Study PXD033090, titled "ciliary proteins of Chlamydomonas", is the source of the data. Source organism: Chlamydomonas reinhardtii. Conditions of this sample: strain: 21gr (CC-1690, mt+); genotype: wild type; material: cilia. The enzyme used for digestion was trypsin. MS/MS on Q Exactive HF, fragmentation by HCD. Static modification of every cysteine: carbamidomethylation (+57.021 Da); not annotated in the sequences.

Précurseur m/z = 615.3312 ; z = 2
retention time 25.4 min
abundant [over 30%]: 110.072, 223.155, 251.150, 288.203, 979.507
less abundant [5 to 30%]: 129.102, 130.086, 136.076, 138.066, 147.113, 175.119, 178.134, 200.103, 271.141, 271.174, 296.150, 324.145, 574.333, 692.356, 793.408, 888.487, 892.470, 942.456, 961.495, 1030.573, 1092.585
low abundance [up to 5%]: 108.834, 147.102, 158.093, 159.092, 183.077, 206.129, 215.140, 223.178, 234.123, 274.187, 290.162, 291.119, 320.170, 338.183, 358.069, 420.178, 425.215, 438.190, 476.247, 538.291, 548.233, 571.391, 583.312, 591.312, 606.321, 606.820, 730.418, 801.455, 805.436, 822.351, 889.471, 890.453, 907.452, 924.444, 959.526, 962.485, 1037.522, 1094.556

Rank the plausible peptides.
HLSSLTTSDIR - 99%

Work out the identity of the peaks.
110.072 = H immonium; 288.203 = y2; 223.155 = a2; 251.150 = b2; 979.507 = y9; 175.119 = y1; 1092.585 = y10; 271.174 = y2-NH3; 892.470 = y8; 692.356 = y6; 942.456 = b9; 961.495 = y9-H2O; 606.820 = prec-NH3 2+; 338.183 = b3; 1037.522 = b10-H2O; 962.485 = y9-NH3; 606.321 = prec-H2O 2+; 924.444 = b9-H2O; 805.436 = y7; 215.140 = int. LT; 425.215 = b4; 320.170 = b3-H2O; 538.291 = b5; 158.093 = y1-NH3; 591.312 = y5
Further peaks fit a co-eluting peptide: HWNPGTEYVK, charge 2, m/z 615.80; its peaks: 147.113 = y1; 324.145 = b2; 438.190 = b3; 793.408 = y7; 822.351 = b7; 907.452 = y8